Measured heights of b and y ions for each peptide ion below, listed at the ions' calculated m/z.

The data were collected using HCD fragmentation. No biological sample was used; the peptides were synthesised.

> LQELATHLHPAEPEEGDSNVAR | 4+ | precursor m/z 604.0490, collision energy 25
(175.12 108) = y1
(242.15 307) = b2
(246.16 352) = y2
(273.65 120) = y5^2+
(331.17 63) = y6^2+
(345.22 260) = y3
(359.68 47) = y7^2+
(371.19 56) = b3
(424.20 66) = y8^2+
(447.57 154) = b12^3+
(459.27 311) = y4
(479.92 260) = b13^3+
(484.28 35) = b4
(522.29 57) = b9^2+
(522.94 271) = b14^3+
(537.25 241) = y10^2+
(546.30 499) = y5
(565.95 131) = b15^3+
(584.96 54) = b16^3+
(606.33 89) = b11^2+
(623.30 119) = b17^3+
(652.31 35) = b18^3+
(661.33 247) = y6
(670.85 1000) = b12^2+
(685.81 31) = y13^2+
(690.32 29) = b19^3+
(718.35 634) = y7
(724.68 86) = y20^3+
(783.90 835) = b14^2+
(793.42 28) = b7
(847.39 332) = y8
(848.42 401) = b15^2+
(876.93 68) = b16^2+
(934.44 169) = b17^2+
(976.43 34) = y9
(977.96 42) = b18^2+
(1034.98 40) = b19^2+
(1043.56 120) = b9
(1340.70 35) = b12

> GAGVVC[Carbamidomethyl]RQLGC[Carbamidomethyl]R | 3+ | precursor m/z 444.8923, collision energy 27
(129.07 100) = b2
(175.12 14) = y1
(186.09 61) = b3
(285.16 31) = b4
(335.15 3) = y2
(384.22 3) = b5
(392.17 42) = y3
(395.21 25) = y6^2+
(475.23 207) = y7^2+
(505.26 15) = y4
(524.76 749) = y8^2+
(574.29 115) = y9^2+
(602.81 1000) = y10^2+
(633.31 15) = y5
(638.32 3) = y11^2+
(700.36 8) = b7
(828.41 3) = b8
(1048.51 3) = y8

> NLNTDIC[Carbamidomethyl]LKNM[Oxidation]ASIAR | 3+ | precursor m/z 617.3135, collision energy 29
(175.12 85) = y1
(228.13 380) = b2
(246.16 45) = y2
(342.18 47) = b3
(359.24 40) = y3
(446.27 105) = y4
(453.74 64) = y8^2+
(510.29 67) = y9^2+
(517.31 95) = y5
(590.30 290) = y10^2+
(646.84 276) = y11^2+
(664.34 69) = y6
(671.34 17) = b6
(704.36 224) = y12^2+
(754.88 387) = y13^2+
(778.39 203) = y7
(802.89 122) = b14^2+
(811.90 1000) = y14^2+
(868.45 45) = y15^2+
(906.48 110) = y8
(1019.57 70) = y9
(1179.60 81) = y10

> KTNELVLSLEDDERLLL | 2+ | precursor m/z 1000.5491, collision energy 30
(230.15 100) = b2
(245.19 20) = y2
(344.19 68) = b3
(473.24 195) = b4
(514.37 126) = y4
(586.32 474) = b5
(643.41 713) = y5
(685.39 795) = b6
(758.44 297) = y6
(798.47 589) = b7
(821.92 193) = b14^2+
(828.96 14) = y14^2+
(873.47 227) = y7
(878.46 241) = b15^2+
(885.50 196) = b8
(935.00 701) = b16^2+
(936.50 28) = y16^2+
(998.59 128) = b9
(1002.51 419) = y8
(1115.59 384) = y9
(1127.63 61) = b10
(1202.63 1000) = y10
(1242.66 82) = b11
(1315.71 853) = y11
(1357.68 124) = b12
(1414.78 350) = y12
(1527.86 66) = y13

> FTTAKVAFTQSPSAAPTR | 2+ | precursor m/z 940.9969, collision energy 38
(175.12 178) = y1
(249.12 165) = b2
(350.17 106) = b3
(373.22 193) = y3
(421.21 83) = b4
(444.26 80) = y4
(515.29 25) = y5
(549.30 36) = b5
(648.37 255) = b6
(699.38 302) = y7
(719.41 93) = b7
(786.41 227) = y8
(914.47 187) = y9
(1015.52 420) = y10
(1162.59 549) = y11
(1233.62 1000) = y12
(1332.69 618) = y13
(1460.79 144) = y14

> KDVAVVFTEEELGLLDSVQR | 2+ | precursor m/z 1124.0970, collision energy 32
(175.12 209) = y1
(244.13 424) = b2
(303.18 106) = y2
(343.20 576) = b3
(402.25 41) = y3
(414.23 480) = b4
(489.28 685) = y4
(513.30 1000) = b5
(604.30 193) = y5
(612.37 686) = b6
(717.39 179) = y6
(759.44 273) = b7
(830.47 104) = y7
(860.49 103) = b8
(887.49 502) = y8
(989.53 87) = b9
(1000.58 246) = y9
(1129.62 208) = y10
(1247.62 63) = b11
(1258.66 161) = y11
(1360.70 59) = b12
(1387.71 176) = y12
(1488.75 174) = y13
(1635.82 159) = y14
(1734.89 77) = y15

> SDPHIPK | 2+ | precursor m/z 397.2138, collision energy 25
(147.11 40) = y1
(203.07 180) = b2
(244.17 162) = y2
(247.66 41) = y4^2+
(296.18 1000) = y5^2+
(300.12 1) = b3
(353.70 46) = y6^2+
(357.25 83) = y3
(437.18 67) = b4
(494.31 55) = y4
(550.26 61) = b5
(591.36 365) = y5
(647.31 9) = b6
(706.39 9) = y6

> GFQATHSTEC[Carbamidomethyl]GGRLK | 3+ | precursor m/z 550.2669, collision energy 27
(147.11 281) = y1
(205.10 207) = b2
(265.67 19) = y5^2+
(333.16 126) = b3
(345.69 102) = y6^2+
(365.17 152) = b7^2+
(404.19 25) = b4
(410.21 36) = y7^2+
(460.73 19) = y8^2+
(473.32 30) = y4
(480.21 19) = b9^2+
(504.25 27) = y9^2+
(505.24 52) = b5
(530.34 141) = y5
(572.78 218) = y10^2+
(623.30 273) = y11^2+
(642.30 26) = b6
(658.82 1000) = y12^2+
(690.37 157) = y6
(722.85 690) = y13^2+
(729.33 73) = b7
(751.84 261) = b14^2+
(819.41 35) = y7
(920.46 84) = y8
(959.42 30) = b9
(1007.49 44) = y9

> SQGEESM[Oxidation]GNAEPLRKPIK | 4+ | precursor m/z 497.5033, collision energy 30
(147.11 68) = y1
(216.10 257) = b2
(260.20 14) = y2
(273.12 20) = b3
(357.25 23) = y3
(402.16 46) = b4
(426.29 120) = y7^2+
(457.26 69) = y12^3+
(486.27 92) = y13^3+
(490.82 80) = y8^2+
(526.33 245) = y9^2+
(531.20 39) = b5
(583.36 168) = y10^2+
(591.31 56) = y16^3+
(611.87 1000) = y11^2+
(685.38 121) = y12^2+
(728.90 78) = y13^2+
(793.42 89) = y14^2+
(851.58 41) = y7